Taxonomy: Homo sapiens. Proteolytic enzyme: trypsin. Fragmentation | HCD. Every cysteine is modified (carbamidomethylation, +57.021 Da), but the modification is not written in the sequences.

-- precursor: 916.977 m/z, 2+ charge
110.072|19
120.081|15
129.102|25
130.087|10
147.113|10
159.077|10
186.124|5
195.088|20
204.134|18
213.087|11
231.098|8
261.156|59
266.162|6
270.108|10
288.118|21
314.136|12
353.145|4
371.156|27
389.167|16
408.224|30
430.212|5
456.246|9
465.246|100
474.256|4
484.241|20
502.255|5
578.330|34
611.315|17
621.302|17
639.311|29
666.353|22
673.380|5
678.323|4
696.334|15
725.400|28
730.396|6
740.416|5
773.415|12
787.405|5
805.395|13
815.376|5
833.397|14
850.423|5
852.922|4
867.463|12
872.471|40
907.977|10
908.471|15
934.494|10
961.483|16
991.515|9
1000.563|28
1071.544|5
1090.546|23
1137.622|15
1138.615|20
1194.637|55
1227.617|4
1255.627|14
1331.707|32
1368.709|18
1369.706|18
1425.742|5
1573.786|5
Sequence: TGETIHGHKFFIGFGGK [firm, 99%]
PTMs: none; Intensity explained: 90%; From protein: Ribokinase (RBKS, Q9H477); Location: 38-54; Observed mass: 1831.939 Da; Order not fixed by the main ion series: T1-G2
Ions assigned:
y1	147.11
y2	204.13
y3	261.16
y4	408.22
y5	465.25
y6	578.33
y7	725.40
y8	872.47
y9	1000.56
y10	1137.62
y11	1194.64
y12	1331.71
y12²⁺	666.35
y14²⁺	773.42
b2	159.08
b3	288.12
b4	389.17
b5	502.26
b6	639.31
b7	696.33
b8	833.40
b9	961.48
b11	1255.63
b12	1368.71
b13	1425.74
y1-H2O	129.10
y1-NH3	130.09
y2-H2O	186.12
b3-H2O	270.11
b4-H2O	371.16
b5-H2O	484.24
b6-H2O	621.30
b7-H2O	678.32
b8-H2O	815.38
b10-H2O	1090.55
a5	474.26
a6	611.32
a8	805.40
p-H2O²⁺	907.98
p-NH3²⁺	908.47
int HG	195.09
int ET-H2O	213.09
int ET	231.10
int HK	266.16
immonium H	110.07
immonium F	120.08
y10 iso1	1138.62
b12 iso1	1369.71